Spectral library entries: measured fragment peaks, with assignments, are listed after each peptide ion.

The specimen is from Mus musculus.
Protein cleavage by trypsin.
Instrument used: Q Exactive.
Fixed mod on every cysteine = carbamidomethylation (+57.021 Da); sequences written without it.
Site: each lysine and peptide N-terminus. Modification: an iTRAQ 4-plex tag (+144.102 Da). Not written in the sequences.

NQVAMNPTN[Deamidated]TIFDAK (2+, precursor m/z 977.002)
(1151.598 73) y9
(953.510 135) y7
(838.480 313) y6
(802.398 84) b6
(737.431 98) y5
(695.369 51)
(688.357 82) b5
(682.399 72)
(624.348 230) y4
(583.332 101)
(582.286 84)
(557.316 469) b4
(534.282 51)
(486.279 1000) b3
(484.360 54)
(477.278 193) y3
(469.252 59) b3-NH3
(458.284 240) a3
(447.306 127)
(441.256 47)
(422.253 87)
(397.171 64)
(387.210 688) b2
(374.252 79)
(372.236 69)
(371.276 102)
(362.252 944) y2
(359.216 127) a2
(301.199 62)
(291.215 675) y1
(276.178 60)
(259.152 447) b1
(258.193 75)
(231.157 51) a1
(228.183 81)
(175.119 82)
(145.109 307) cleaved tag
(136.076 123)
(133.043 53)
(110.071 80)
ID confidence: very high

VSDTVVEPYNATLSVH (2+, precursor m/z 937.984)
(1001.504 42) y9
(874.465 437) b7
(745.422 401) b6
(660.332 84) int. PYNATL
(646.354 583) b5
(642.326 42)
(628.343 335) b5-H2O
(627.346 49) y6
(618.359 117) a5
(602.327 96)
(600.347 50)
(557.235 90)
(556.309 40) y5
(547.286 505) b4
(529.276 491) b4-H2O
(529.239 65)
(512.214 73)
(503.259 113)
(486.198 45)
(455.261 73) y4
(446.237 684) b3
(446.204 159) int. PYNA
(415.112 41)
(375.166 283) int. PYN
(342.177 164) y3
(331.210 49) b2
(284.160 55)
(278.114 53) int. YN
(269.124 78)
(261.123 106) int. PY
(255.145 163) y2
(244.177 147) b1
(237.135 51) y2-H2O
(233.128 154) int. PY-CO
(216.182 107) a1
(175.119 88)
(156.077 1000) y1
(145.108 197) cleaved tag
(136.076 96) immonium Y
(110.071 335) immonium H
ID confidence: very high

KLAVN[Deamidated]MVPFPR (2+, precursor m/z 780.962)
(1416.817 253)
(1144.617 146) y10
(1045.634 81) b7
(1031.534 110) y9
(960.498 83) y8
(946.563 111) b6
(861.428 331) y7
(844.400 59) y7-NH3
(815.523 269) b5
(746.401 1000) y6
(700.496 139) b4
(672.502 47) a4
(615.363 57) y5
(601.428 164) b3
(530.390 105) b2
(516.293 205) y4
(502.396 50) a2
(500.339 76)
(499.334 53)
(499.266 100) y4-NH3
(473.786 49) b6++
(429.303 66)
(428.298 56)
(417.306 92) b1
(408.264 86) b5++
(404.298 51)
(388.267 44)
(291.215 206)
(272.172 124) y2
(255.145 440) y2-NH3
(245.128 48) int. PF
(228.182 52)
(217.133 68) int. PF-CO
(212.139 75)
(175.119 140) y1
(163.118 54)
(158.092 44) y1-NH3
(145.108 176) cleaved tag
(136.076 75)
(110.071 101)
ID confidence: very high

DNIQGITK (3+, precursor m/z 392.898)
(673.402 35) y5-NH3
(672.345 67) b5
(655.319 39) b5-NH3
(615.323 72) b4
(562.369 191) y4
(505.348 50) y3
(504.291 164)
(487.264 320) b3
(486.284 28)
(459.269 387) a3
(391.207 40)
(390.259 40)
(374.252 94) y2-H2O
(374.179 1000) b2
(372.177 41)
(369.225 27)
(357.190 30)
(357.153 49) b2-NH3
(348.237 106)
(346.185 121) a2
(330.263 45)
(317.195 28)
(303.178 32)
(301.199 45)
(291.215 671) y1
(260.136 253) b1
(246.193 40)
(230.138 64)
(228.183 48)
(221.625 59)
(191.093 40)
(188.151 44)
(175.119 118)
(158.093 45)
(145.108 109) cleaved tag
(143.118 124)
(143.090 40)
(129.066 34)
(110.072 50)
(101.071 87) immonium Q
ID confidence: very high

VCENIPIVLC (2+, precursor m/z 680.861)
(970.513 115) b7
(857.424 47) b6
(760.378 960) b5
(759.378 65)
(742.371 52) b5-H2O
(732.384 143) a5
(647.294 1000) b4
(646.293 45)
(619.299 76) a4
(573.300 96)
(533.251 147) b3
(503.783 84)
(503.283 52)
(484.278 64)
(404.299 45)
(404.208 71) b2
(404.123 48) int. CEN
(402.247 74)
(371.192 140)
(348.236 50)
(310.212 92) int. PIV
(292.132 304) y2
(291.215 217)
(268.164 60)
(258.108 52)
(244.177 75) b1
(242.150 85)
(211.144 188) int. IP
(185.165 55)
(183.149 166) int. IP-CO
(179.048 755) y1
(175.119 97)
(162.022 113)
(159.092 109)
(145.109 129) cleaved tag
(136.076 171)
(133.043 86) immonium C(cam)
(130.065 82)
(120.081 94)
(110.071 62)
ID confidence: very high